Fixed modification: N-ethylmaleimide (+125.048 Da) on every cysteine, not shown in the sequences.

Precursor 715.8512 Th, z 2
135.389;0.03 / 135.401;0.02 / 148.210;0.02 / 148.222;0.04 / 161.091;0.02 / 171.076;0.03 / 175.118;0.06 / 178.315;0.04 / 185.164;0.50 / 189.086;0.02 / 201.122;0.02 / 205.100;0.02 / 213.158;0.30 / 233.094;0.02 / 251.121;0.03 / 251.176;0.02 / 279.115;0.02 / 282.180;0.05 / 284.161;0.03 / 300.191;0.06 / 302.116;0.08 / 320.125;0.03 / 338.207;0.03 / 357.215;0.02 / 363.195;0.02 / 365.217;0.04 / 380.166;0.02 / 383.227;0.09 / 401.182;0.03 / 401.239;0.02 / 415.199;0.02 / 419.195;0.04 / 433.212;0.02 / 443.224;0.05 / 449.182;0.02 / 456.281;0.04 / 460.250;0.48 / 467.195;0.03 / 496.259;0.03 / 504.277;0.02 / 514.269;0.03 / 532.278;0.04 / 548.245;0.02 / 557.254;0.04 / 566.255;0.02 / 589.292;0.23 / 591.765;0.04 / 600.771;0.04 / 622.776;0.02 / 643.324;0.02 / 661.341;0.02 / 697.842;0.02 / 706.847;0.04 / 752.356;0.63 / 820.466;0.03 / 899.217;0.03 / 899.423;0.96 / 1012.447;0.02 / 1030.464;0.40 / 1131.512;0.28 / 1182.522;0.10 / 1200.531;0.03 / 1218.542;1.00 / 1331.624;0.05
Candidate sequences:
1. VLSTMFYEPSTR - 0.99
Molecular formula: C64H99N15O20S
Calculated monoisotopic mass: 1429.6912 Da
Matched intensity: 89%
Stretches of unproven order: S10-T11
What each peak is: 161.091 internal ST-CO; 171.076 internal ST-H2O; 175.118 y1; 185.164 a2; 189.086 internal ST; 201.122 internal LS; 205.100 internal TM-CO; 213.158 b2; 233.094 internal TM; 251.121 internal MF-CO; 279.115 internal MF; 282.180 b3-H2O; 300.191 b3; 302.116 internal STM-H2O; 320.125 internal STM; 363.195 y3; 380.166 internal TMF; 383.227 b4-H2O; 401.239 b4; 433.212 internal LSTM; 443.224 y4-NH3; 460.250 y4; 467.195 internal STMF; 514.269 b5-H2O; 532.278 b5; 557.254 y9-H2O++; 566.255 y9++; 589.292 y5; 600.771 y10-H2O++; 661.341 b6-H2O; 706.847 parent-H2O++; 752.356 y6; 899.423 y7; 1012.447 y8-H2O; 1030.464 y8; 1131.512 y9; 1200.531 y10-H2O; 1218.542 y10; 1331.624 y11

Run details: The study's record names Yarrowia lipolytica and Rhodotorula toruloides. The study tests whether lipid accumulation in nitrogen- or phosphorus-limited oleaginous yeasts comes from higher lipid biosynthetic flux or from less dilution by growth, using 13C-glucose tracing and quantitative proteomics in Rhodotorula toruloides and Yarrowia lipolytica. These runs are label-free, absolute-quantification proteomics of R. toruloides lysate spiked with the UPS2 standard and fractionated by reverse-phase HPLC. Recorded for this sample: strain: IFO0880; material: cells; method: label-free data-dependent acquisition, Orbitrap Fusion Lumos. For digestion, trypsin was used. Fragmentation mode: HCD.